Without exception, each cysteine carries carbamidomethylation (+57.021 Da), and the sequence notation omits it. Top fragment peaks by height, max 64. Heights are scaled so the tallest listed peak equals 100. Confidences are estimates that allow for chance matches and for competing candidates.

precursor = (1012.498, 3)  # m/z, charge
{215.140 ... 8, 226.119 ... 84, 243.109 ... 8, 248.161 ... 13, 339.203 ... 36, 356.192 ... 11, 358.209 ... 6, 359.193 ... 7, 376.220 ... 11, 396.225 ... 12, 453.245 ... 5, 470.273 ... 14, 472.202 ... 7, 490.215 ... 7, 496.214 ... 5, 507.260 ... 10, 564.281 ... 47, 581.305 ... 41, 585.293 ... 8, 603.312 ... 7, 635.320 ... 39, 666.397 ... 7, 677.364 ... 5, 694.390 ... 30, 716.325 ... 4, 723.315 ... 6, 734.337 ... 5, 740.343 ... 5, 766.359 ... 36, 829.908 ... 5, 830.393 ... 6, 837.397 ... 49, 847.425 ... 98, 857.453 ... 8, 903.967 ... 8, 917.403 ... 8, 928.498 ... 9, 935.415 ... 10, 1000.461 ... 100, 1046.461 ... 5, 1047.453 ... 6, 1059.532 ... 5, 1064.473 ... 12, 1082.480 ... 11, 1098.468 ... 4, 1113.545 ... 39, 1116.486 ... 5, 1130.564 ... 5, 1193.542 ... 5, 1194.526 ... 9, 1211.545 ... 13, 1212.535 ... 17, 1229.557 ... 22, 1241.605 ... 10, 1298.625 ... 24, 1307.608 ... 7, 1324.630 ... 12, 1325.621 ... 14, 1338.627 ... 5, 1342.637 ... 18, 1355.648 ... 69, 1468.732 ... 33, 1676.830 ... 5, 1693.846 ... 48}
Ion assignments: b2 at 215.140; internal PQ at 226.119; internal GGQ at 243.109; y2 at 248.161; internal IPQ at 339.203; internal QLGG at 356.192; y3-H2O at 358.209; y3-NH3 at 359.193; y3 at 376.220; internal PQLG at 396.225; internal PQLGG at 453.245; internal NSFF at 496.214; y4 at 507.260; y5 at 564.281; internal PQLGGQ at 581.305; b6-H2O at 585.293; y6 at 635.320; b7-H2O at 716.325; b7 at 734.337; y7 at 766.359; y8 at 837.397; y16++ at 847.425; y17++ at 903.967; b9-H2O at 917.403; b9 at 935.415; y9 at 1000.461; b10-H2O at 1064.473; b10 at 1082.480; y10 at 1113.545; b11-H2O at 1211.545; b11-NH3 at 1212.535; b11 at 1229.557; y11 at 1241.605; y12 at 1298.625; b12-H2O at 1324.630; b12-NH3 at 1325.621; y13-NH3 at 1338.627; b12 at 1342.637; y13 at 1355.648; y14 at 1468.732; y16-NH3 at 1676.830; y16 at 1693.846
Peptide candidates: {"ITSDSVMNSFFIPQLGGQIYAMAGMQTK": "secure"}
Chemical formula: C134H211N33O41S3
Calculated mass: 3034.4602 Da
Share of listed intensity explained: 86%
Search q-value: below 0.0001
Protein: Ubiquinol oxidase subunit 2 (GPY51_11040, A0A6L9JNS8)
Protein positions: 165-192
Protein's organism: Photorhabdus laumondii
Measured neutral mass: 3034.472 Da
Order not fixed by the main ion series: I1-T2, S3-M7, N8-S9, P13-Q14, T27-K28

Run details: Sample from Photorhabdus laumondii. Proteins were cut into peptides with trypsin. Spectra from Q Exactive.